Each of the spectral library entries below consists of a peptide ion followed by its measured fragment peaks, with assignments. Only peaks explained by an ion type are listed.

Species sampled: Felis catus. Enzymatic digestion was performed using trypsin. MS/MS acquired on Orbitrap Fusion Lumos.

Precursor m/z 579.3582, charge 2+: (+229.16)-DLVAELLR
  102.055 ... 7 (imm(E))
  112.087 ... 2 (imm(R-NH3))
  158.092 ... 11 (y1-NH3)
  175.118 ... 57 (y1)
  199.180 ... 3 (int(LL-CO))
  201.086 ... 4 (int(AE))
  227.174 ... 3 (int(LL))
  230.170 ... 24 (intact tag)
  243.133 ... 2 (int(EL))
  271.176 ... 14 (y2-NH3)
  288.202 ... 3 (y2)
  314.170 ... 3 (int(AEL))
  345.196 ... 30 (b1)
  384.260 ... 6 (y3-NH3)
  401.286 ... 27 (y3)
  413.239 ... 2 (int(LVAE))
  430.285 ... 5 (a2)
  458.280 ... 20 (b2)
  529.356 ... 3 (a3)
  530.327 ... 4 (y4)
  557.348 ... 32 (b3)
  570.351 ... 9 (precursor-H2O^2)
  600.387 ... 2 (a4)
  601.365 ... 11 (y5)
  628.385 ... 33 (b4)
  700.432 ... 15 (y6)
  729.431 ... 11 (a5)
  757.426 ... 100 (b5)
  813.516 ... 41 (y7)
  842.515 ... 6 (a6)
  870.509 ... 54 (b6)
  955.599 ... 3 (a7)
  983.588 ... 11 (b7)
Match confidence: confident, 99%

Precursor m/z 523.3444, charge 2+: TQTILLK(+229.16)
  101.071 ... 2 (imm(Q))
  187.143 ... 8 (int(TI-CO))
  197.128 ... 2 (int(TI-H2O))
  199.180 ... 2 (int(IL-CO))
  202.118 ... 2 (a2)
  212.102 ... 5 (b2-H2O)
  213.086 ... 4 (b2-NH3)
  215.138 ... 7 (int(TI))
  227.175 ... 2 (int(IL))
  230.113 ... 48 (b2)
  230.169 ... 20 (intact tag)
  310.211 ... 1 (int(TIL-H2O))
  313.150 ... 31 (b3-H2O)
  314.134 ... 4 (b3-NH3)
  328.222 ... 3 (int(TIL))
  331.160 ... 24 (b3)
  376.275 ... 63 (y1)
  416.250 ... 2 (a4)
  426.234 ... 14 (b4-H2O)
  444.244 ... 4 (b4)
  463.815 ... 2 (y6-H2O^2)
  489.358 ... 77 (y2)
  539.321 ... 2 (b5-H2O)
  557.325 ... 1 (b5)
  602.442 ... 100 (y3)
  715.525 ... 38 (y4)
  798.563 ... 3 (y5-H2O)
  816.572 ... 76 (y5)
  927.603 ... 2 (y6-NH3)
Match confidence: confident, 98%

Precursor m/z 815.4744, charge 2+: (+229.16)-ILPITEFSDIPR
  102.054 ... 4 (imm(E))
  112.087 ... 2 (imm(R-NH3))
  120.080 ... 11 (imm(F))
  175.118 ... 23 (y1)
  183.148 ... 6 (int(LP-CO))
  211.143 ... 7 (int(LP))
  230.169 ... 83 (intact tag)
  231.097 ... 4 (int(TE))
  255.144 ... 22 (y2-NH3)
  272.171 ... 26 (y2)
  312.191 ... 4 (int(PIT))
  315.258 ... 49 (a1)
  343.253 ... 87 (b1)
  368.228 ... 3 (y3-NH3)
  385.255 ... 68 (y3)
  428.342 ... 11 (a2)
  441.234 ... 4 (int(PITE))
  456.337 ... 71 (b2)
  553.388 ... 2 (b3)
  587.313 ... 2 (y5)
  638.476 ... 3 (a4)
  666.473 ... 13 (b4)
  734.380 ... 15 (y6)
  739.526 ... 2 (a5)
  749.515 ... 2 (b5-H2O)
  767.519 ... 7 (b5)
  806.474 ... 3 (precursor-H2O^2)
  863.423 ... 5 (y7)
  868.571 ... 3 (a6)
  878.553 ... 2 (b6-H2O)
  896.562 ... 15 (b6)
  964.470 ... 13 (y8)
  1043.630 ... 5 (b7)
  1077.547 ... 5 (y9)
  1156.594 ... 4 (y10-H2O)
  1174.605 ... 100 (y10)
  1227.668 ... 2 (b9-H2O)
  1245.686 ... 35 (b9)
  1269.678 ... 2 (y11-H2O)
  1287.688 ... 39 (y11)
  1358.769 ... 6 (b10)
Match confidence: confident, 99%

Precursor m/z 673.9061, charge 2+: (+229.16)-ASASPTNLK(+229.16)
  230.169 ... 100 (intact tag)
  273.211 ... 27 (a1)
  295.140 ... 2 (int(PTN-H2O))
  301.206 ... 43 (b1)
  313.149 ... 7 (int(PTN))
  360.244 ... 9 (a2)
  370.229 ... 3 (b2-H2O)
  376.274 ... 54 (y1)
  388.238 ... 36 (b2)
  401.255 ... 3 (y5^2)
  426.232 ... 3 (int(PTNL))
  431.280 ... 18 (a3)
  441.264 ... 5 (b3-H2O)
  459.275 ... 46 (b3)
  489.358 ... 21 (y2)
  518.311 ... 12 (a4)
  528.296 ... 9 (b4-H2O)
  546.306 ... 77 (b4)
  603.399 ... 19 (y3)
  664.898 ... 32 (precursor-H2O^2)
  665.389 ... 29 (precursor-NH3^2)
  704.445 ... 9 (y4)
  716.406 ... 3 (a6)
  744.404 ... 10 (b6)
  783.487 ... 3 (y5-H2O)
  801.498 ... 99 (y5)
  830.450 ... 7 (a7)
  858.445 ... 32 (b7)
  888.528 ... 46 (y6)
  943.537 ... 10 (a8)
  959.565 ... 22 (y7)
  971.529 ... 30 (b8)
  1046.596 ... 53 (y8)
Match confidence: confident, 99%

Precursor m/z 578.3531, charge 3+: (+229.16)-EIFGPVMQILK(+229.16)
  101.070 ... 6 (imm(Q))
  102.054 ... 5 (imm(E))
  104.052 ... 18 (imm(M))
  120.080 ... 16 (imm(F))
  155.081 ... 2 (int(GP))
  169.133 ... 7 (int(PV-CO))
  197.127 ... 3 (int(PV))
  214.154 ... 2 (int(QI-CO))
  230.169 ... 25 (intact tag)
  242.151 ... 3 (int(QI))
  260.106 ... 13 (int(MQ))
  331.216 ... 3 (a1)
  359.212 ... 10 (b1)
  376.275 ... 71 (y1)
  422.759 ... 9 (y5-NH3^2)
  444.301 ... 3 (a2)
  472.296 ... 14 (b2)
  489.359 ... 90 (y2)
  591.369 ... 3 (a3)
  602.442 ... 37 (y3)
  619.364 ... 18 (b3)
  631.382 ... 6 (y9^2)
  648.392 ... 2 (a4)
  676.385 ... 100 (b4)
  712.488 ... 2 (y4-H2O)
  713.475 ... 10 (y4-NH3)
  730.501 ... 17 (y4)
  773.437 ... 4 (b5)
  844.511 ... 24 (y5-NH3)
  861.540 ... 9 (y5)
  872.506 ... 75 (b6)
  975.551 ... 4 (a7)
  1003.545 ... 17 (b7)
  1131.606 ... 10 (b8)
Match confidence: confident, 99%